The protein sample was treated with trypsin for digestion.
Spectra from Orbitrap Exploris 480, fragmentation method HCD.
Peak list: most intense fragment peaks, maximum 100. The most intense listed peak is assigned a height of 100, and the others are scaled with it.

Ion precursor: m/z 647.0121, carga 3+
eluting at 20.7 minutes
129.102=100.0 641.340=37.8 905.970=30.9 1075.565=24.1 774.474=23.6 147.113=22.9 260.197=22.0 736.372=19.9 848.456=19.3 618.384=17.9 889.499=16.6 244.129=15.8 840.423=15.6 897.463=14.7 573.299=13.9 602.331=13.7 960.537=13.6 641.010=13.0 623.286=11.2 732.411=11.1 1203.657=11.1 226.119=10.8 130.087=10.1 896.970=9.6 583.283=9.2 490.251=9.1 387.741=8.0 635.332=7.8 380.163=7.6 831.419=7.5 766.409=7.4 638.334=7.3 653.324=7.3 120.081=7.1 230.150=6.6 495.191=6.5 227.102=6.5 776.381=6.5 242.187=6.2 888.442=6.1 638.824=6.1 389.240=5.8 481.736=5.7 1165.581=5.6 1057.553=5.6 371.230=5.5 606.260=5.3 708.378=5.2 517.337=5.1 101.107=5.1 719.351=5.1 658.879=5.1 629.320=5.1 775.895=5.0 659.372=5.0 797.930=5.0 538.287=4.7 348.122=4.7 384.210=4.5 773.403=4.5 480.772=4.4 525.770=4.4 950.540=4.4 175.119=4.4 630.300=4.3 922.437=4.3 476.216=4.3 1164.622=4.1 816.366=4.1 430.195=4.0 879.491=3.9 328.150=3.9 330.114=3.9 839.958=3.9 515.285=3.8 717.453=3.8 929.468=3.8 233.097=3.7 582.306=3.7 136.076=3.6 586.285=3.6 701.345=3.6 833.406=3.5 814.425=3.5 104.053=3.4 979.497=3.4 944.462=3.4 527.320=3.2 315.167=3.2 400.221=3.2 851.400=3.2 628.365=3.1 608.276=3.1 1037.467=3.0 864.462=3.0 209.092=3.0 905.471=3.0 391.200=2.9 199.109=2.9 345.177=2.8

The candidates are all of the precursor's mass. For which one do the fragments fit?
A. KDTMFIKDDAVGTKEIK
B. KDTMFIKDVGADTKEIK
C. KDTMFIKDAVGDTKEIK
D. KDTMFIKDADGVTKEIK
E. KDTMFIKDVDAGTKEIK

Final answer: D, KDTMFIKDADGVTKEIK. Matched b and y ions by option: 30 for A, 27 for B, 29 for C, 33 for D and 27 for E.

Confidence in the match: 99%
Assigned peaks: 147.113 -> y1, 260.197 -> y2, 389.240 -> y3, 517.337 -> y4, 618.384 -> y5, 717.453 -> y6, 774.474 -> y7, 387.741 -> y7++, 889.499 -> y8, 960.537 -> y9, 480.772 -> y9++, 1075.565 -> y10, 538.287 -> y10++, 1203.657 -> y11, 602.331 -> y11++, 658.879 -> y12++, 732.411 -> y13++, 797.930 -> y14++, 848.456 -> y15++, 905.970 -> y16++, 244.129 -> b2, 345.177 -> b3, 476.216 -> b4, 623.286 -> b5, 736.372 -> b6, 864.462 -> b7, 979.497 -> b8, 490.251 -> b8++, 525.770 -> b9++, 583.283 -> b10++, 775.895 -> b14++, 840.423 -> b15++, 896.970 -> b16++, 129.102 -> y1-H2O, 130.087 -> y1-NH3, 242.187 -> y2-H2O, 371.230 -> y3-H2O, 1057.553 -> y10-H2O, 897.463 -> y16-NH3++, 226.119 -> b2-H2O, 227.102 -> b2-NH3, 328.150 -> b3-NH3, 606.260 -> b5-NH3, 719.351 -> b6-NH3, 481.736 -> b8-NH3++, 831.419 -> b15-H2O++, 888.442 -> b16-NH3++, 101.107 -> a1, 708.378 -> a6, 641.010 -> prec-H2O+++, 641.340 -> prec-NH3+++, 230.150 -> int. TK, 233.097 -> int. TM, 315.167 -> int. KDA, 330.114 -> int. DTM-H2O, 348.122 -> int. DTM, 380.163 -> int. TMF, 430.195 -> int. KDAD, 495.191 -> int. DTMF, 104.053 -> immonium M, 120.081 -> immonium F